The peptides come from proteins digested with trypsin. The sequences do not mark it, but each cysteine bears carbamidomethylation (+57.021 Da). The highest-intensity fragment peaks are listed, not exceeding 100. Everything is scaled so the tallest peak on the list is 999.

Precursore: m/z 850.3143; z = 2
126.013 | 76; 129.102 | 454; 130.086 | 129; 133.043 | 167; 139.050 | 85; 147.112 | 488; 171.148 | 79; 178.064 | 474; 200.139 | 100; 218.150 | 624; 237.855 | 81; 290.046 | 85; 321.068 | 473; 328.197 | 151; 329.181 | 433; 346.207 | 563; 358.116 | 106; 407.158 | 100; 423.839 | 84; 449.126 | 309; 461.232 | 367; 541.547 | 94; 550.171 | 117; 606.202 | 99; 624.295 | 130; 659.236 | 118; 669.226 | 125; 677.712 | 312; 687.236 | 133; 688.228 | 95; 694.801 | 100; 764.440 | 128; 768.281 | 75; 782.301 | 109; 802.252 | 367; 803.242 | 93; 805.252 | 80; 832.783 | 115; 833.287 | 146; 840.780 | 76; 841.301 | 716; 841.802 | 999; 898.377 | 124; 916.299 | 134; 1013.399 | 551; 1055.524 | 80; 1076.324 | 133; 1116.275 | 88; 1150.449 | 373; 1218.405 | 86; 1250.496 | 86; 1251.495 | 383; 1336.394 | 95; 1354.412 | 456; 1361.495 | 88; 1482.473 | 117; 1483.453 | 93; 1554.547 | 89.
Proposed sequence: CCQTHDNCYDQAK
Confidence: 99%
Modified residues: only the fixed ones
Theoretical neutral mass: 1698.6185 Da
Mass error: -2.6 ppm
Explained intensity: 76%
Bonds covered: 11 of 12
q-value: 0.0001
Taxon: Homo sapiens
Measured neutral mass: 1698.614 Da
Annotated peaks: 147.112: y1 +K; 218.150: y2 +A; 346.207: y3 +Q; 461.232: y4 +D; 624.295: y5 +Y; 898.377: y7 +NC; 1013.399: y8 +D; 1150.449: y9 +H; 1251.495: y10 +T; 321.068: b2 +CC; 449.126: b3 +Q; 550.171: b4 +T; 687.236: b5 +H; 802.252: b6 +D; 916.299: b7 +N; 1076.324: b8 +C; 1354.412: b10 +YD; 677.712: b10(2+); 1482.473: b11 +Q; 129.102: y1-H2O; 130.086: y1-NH3; 200.139: y2-H2O; 328.197: y3-H2O; 329.181: y3-NH3; 669.226: b5-H2O; 1336.394: b10-H2O; 133.043: a1; 659.236: a5; 841.301: parent-H2O(2+); 841.802: parent-NH3(2+)